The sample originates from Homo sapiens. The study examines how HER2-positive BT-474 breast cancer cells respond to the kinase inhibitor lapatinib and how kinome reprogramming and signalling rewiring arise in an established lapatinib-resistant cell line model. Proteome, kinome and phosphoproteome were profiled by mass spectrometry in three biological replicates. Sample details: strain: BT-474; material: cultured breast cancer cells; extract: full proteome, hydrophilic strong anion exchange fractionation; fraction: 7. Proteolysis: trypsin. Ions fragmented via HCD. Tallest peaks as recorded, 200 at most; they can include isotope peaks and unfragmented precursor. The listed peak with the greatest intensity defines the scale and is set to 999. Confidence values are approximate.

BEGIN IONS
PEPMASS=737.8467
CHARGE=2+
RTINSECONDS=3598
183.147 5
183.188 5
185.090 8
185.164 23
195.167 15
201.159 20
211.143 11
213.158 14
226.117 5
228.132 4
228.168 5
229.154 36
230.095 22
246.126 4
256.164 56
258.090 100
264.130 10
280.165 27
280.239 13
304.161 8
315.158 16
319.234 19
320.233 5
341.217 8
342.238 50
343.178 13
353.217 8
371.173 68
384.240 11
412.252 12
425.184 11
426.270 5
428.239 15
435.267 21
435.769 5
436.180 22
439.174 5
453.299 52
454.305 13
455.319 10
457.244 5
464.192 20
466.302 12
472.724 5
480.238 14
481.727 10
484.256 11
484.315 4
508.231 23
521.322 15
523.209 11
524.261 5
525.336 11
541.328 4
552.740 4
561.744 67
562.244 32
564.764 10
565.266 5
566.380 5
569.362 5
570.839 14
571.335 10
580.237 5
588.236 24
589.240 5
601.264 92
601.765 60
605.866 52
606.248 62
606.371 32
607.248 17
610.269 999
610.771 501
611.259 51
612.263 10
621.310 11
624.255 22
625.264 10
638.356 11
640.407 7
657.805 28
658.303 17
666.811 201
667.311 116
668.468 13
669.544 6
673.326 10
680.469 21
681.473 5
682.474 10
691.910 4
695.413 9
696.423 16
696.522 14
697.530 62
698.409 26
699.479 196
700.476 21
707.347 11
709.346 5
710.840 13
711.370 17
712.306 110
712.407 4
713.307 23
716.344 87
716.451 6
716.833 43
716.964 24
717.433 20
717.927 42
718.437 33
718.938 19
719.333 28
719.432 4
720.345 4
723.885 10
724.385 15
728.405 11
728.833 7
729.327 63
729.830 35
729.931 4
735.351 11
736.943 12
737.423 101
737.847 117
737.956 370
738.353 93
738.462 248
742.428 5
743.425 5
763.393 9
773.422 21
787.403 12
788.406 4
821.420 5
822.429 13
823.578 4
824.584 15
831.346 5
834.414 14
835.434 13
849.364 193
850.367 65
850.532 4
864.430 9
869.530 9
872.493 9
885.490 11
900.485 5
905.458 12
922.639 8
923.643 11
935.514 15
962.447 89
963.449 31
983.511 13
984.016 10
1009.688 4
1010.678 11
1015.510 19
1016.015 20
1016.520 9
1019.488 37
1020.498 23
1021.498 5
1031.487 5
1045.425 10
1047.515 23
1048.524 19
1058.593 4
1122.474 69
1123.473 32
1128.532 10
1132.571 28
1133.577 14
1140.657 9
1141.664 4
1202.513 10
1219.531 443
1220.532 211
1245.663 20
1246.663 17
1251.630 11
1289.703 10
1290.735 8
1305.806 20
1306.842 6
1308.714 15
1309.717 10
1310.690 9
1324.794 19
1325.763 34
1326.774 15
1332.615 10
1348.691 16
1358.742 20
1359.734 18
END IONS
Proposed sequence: [Carbamyl]-VLPC[Carbamidomethyl]LHTFC[Carbamidomethyl]ER (confidence 99%)
Molecular formula: C63H99N19O18S2 | Observed mass: 1473.679 Da
Peak annotations:
304.161: y2
464.192: y3
611.259: y4
712.306: y5
849.364: y6
425.184: y6^2
962.447: y7
481.727: y7^2
1122.474: y8
561.744: y8^2
1219.531: y9
610.269: y9^2
1332.615: y10
666.811: y10^2
256.164: b2
353.217: b3
763.393: b6
864.430: b7
831.346: y6-H2O
472.724: y7-H2O^2
552.740: y8-H2O^2
1202.513: y9-NH3
601.264: y9-H2O^2
657.805: y10-H2O^2
228.168: a2
737.847: precursor^2
183.147: int(LP-CO)
211.143: int(LP)
230.095: int(PC[Carbamidomethyl]-CO)
258.090: int(PC[Carbamidomethyl])
371.173: int(LPC[Carbamidomethyl])
484.256: int(LPC[Carbamidomethyl]L)
508.231: int(PC[Carbamidomethyl]LH)
562.244: y8^2 M+1
601.765: y9-H2O^2 M+1
610.771: y9^2 M+1
612.263: y4 M+1
658.303: y10-H2O^2 M+1
667.311: y10^2 M+1
713.307: y5 M+1
738.353: precursor^2 M+1
850.367: y6 M+1
963.449: y7 M+1
1123.473: y8 M+1
1220.532: y9 M+1